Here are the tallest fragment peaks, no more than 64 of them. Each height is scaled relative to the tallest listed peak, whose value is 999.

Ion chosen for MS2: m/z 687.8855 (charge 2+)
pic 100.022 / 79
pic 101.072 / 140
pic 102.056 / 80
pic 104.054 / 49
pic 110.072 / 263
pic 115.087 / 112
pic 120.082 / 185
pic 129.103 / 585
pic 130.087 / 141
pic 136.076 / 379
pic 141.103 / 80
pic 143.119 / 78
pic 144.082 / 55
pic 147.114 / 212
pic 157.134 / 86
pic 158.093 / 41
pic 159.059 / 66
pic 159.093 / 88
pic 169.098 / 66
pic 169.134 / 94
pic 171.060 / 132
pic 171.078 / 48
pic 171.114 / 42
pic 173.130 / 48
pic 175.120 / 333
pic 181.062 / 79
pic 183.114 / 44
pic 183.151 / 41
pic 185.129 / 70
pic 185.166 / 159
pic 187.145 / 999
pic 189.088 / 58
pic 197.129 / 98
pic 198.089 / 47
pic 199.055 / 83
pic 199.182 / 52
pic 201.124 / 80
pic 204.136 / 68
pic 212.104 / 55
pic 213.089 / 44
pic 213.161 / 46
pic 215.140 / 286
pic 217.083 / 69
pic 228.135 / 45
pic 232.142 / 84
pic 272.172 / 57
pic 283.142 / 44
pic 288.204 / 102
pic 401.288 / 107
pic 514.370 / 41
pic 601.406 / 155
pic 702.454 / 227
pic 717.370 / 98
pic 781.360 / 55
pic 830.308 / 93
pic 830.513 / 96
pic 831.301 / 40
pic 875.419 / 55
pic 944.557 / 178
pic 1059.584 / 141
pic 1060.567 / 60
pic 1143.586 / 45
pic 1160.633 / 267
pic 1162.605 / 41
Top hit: TLTDNQTSILLR (firm, 99%)
Modifications: none; Chemical formula: C58H103N17O21; Calculated mass: 1373.7514 Da; Error: +3.6 ppm; Explained intensity: 41%; Residues the ladder does not order: T1-L2
Fragment annotation:
pic 100.022 / 79 = ?
pic 101.072 / 140 = Imm-Q
pic 102.056 / 80 = ?
pic 104.054 / 49 = ?
pic 110.072 / 263 = ?
pic 115.087 / 112 = ?
pic 120.082 / 185 = ?
pic 129.103 / 585 = ?
pic 130.087 / 141 = ?
pic 136.076 / 379 = ?
pic 141.103 / 80 = ?
pic 143.119 / 78 = ?
pic 144.082 / 55 = ?
pic 147.114 / 212 = ?
pic 157.134 / 86 = ?
pic 158.093 / 41 = y1-NH3
pic 159.059 / 66 = ?
pic 159.093 / 88 = ?
pic 169.098 / 66 = ?
pic 169.134 / 94 = ?
pic 171.060 / 132 = ?
pic 171.078 / 48 = ?
pic 171.114 / 42 = ?
pic 173.130 / 48 = ?
pic 175.120 / 333 = y1
pic 181.062 / 79 = ?
pic 183.114 / 44 = ?
pic 183.151 / 41 = ?
pic 185.129 / 70 = ?
pic 185.166 / 159 = ?
pic 187.145 / 999 = a2
pic 189.088 / 58 = ?
pic 197.129 / 98 = b2-H2O
pic 198.089 / 47 = ?
pic 199.055 / 83 = ?
pic 199.182 / 52 = ?
pic 201.124 / 80 = ?
pic 204.136 / 68 = ?
pic 212.104 / 55 = ?
pic 213.089 / 44 = ?
pic 213.161 / 46 = ?
pic 215.140 / 286 = b2
pic 217.083 / 69 = ?
pic 228.135 / 45 = ?
pic 232.142 / 84 = ?
pic 272.172 / 57 = ?
pic 283.142 / 44 = ?
pic 288.204 / 102 = y2
pic 401.288 / 107 = y3
pic 514.370 / 41 = y4
pic 601.406 / 155 = y5
pic 702.454 / 227 = y6
pic 717.370 / 98 = ?
pic 781.360 / 55 = ?
pic 830.308 / 93 = ?
pic 830.513 / 96 = y7
pic 831.301 / 40 = ?
pic 875.419 / 55 = ?
pic 944.557 / 178 = y8
pic 1059.584 / 141 = y9
pic 1060.567 / 60 = ?
pic 1143.586 / 45 = ?
pic 1160.633 / 267 = y10
pic 1162.605 / 41 = ?

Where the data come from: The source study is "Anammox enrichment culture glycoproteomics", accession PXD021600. The study covers Candidatus Kuenenia stuttgartensis and Candidatus Brocadia sapporoensis. Conditions of this sample: material: enrichment culture biomass. The peptides come from proteins digested with trypsin. The instrument in this experiment was Q Exactive; ions were fragmented by HCD.